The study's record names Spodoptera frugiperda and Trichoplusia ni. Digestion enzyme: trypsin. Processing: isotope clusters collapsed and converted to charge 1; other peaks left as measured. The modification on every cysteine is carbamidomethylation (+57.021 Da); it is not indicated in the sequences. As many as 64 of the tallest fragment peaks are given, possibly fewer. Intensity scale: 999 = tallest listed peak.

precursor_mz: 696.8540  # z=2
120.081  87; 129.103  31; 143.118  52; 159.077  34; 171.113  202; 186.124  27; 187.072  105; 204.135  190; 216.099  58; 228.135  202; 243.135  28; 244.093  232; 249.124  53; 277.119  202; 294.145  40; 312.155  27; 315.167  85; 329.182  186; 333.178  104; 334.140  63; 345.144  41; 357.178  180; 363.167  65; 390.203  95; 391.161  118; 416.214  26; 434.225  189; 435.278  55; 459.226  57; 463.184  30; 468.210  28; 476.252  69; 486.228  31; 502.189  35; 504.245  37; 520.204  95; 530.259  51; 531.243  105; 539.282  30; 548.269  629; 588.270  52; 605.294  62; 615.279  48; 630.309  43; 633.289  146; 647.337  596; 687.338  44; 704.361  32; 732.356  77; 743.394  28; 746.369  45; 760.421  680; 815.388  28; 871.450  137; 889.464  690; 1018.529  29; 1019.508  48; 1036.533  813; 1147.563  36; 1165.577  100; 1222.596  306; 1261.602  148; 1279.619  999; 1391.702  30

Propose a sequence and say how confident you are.
IGGEFELVNTEGK (confidence 0.99)

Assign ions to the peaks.
1279.62 -> y12+ | 1036.53 -> y9+ | 889.46 -> y8+ | 760.42 -> y7+ | 548.27 -> y5+ | 647.34 -> y6+ | 1222.60 -> y11+ | 244.09 -> internal-GGE | 228.14 -> b3+ | 277.12 -> internal-EF | 171.11 -> b2+ | 204.14 -> y2+ | 434.23 -> y4+ | 329.18 -> a4+ | 357.18 -> b4+ | 1261.60 -> y12-H2O+ | 633.29 -> b6+ | 871.45 -> y8-H2O+ | 391.16 -> internal-GGEF | 187.07 -> internal-GE | 531.24 -> y5-NH3+ | 333.18 -> y3+ | 1165.58 -> y10+ | 390.20 -> internal-FEL | 120.08 -> immonium F | 315.17 -> y3-H2O+ | 476.25 -> a5+ | 334.14 -> internal-GEF | 605.29 -> a6+ | 216.10 -> internal-NT | 249.12 -> internal-EF-CO | 143.12 -> a2+ | 530.26 -> y5-H2O+ | 615.28 -> b6-H2O+ | 1019.51 -> y9-NH3+ | 746.37 -> b7+ | 630.31 -> y6-NH3+ | 345.14 -> internal-NTE | 504.25 -> b5+ | 1147.56 -> y10-H2O+ | 159.08 -> internal-GE-CO | 129.10 -> y1-H2O+ | 463.18 -> internal-GEFE | 1018.53 -> y9-H2O+ | 743.39 -> y7-NH3+ | 243.14 -> internal-EL | 186.12 -> y2-H2O+ | 416.21 -> y4-H2O+

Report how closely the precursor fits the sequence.
Calculation gives m/z 696.8539, hence an error of +0.1 ppm.

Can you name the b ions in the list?
b2, b3, b4, b5, b6 and b7.

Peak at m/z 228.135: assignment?
m/z 228.135 is identified as b3+, representing the first 3 residues (IGG), charge 1+.

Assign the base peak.
The ion at m/z 1279.619 is y12+, corresponding to the last 12 residues (GGEFELVNTEGK), charge 1+.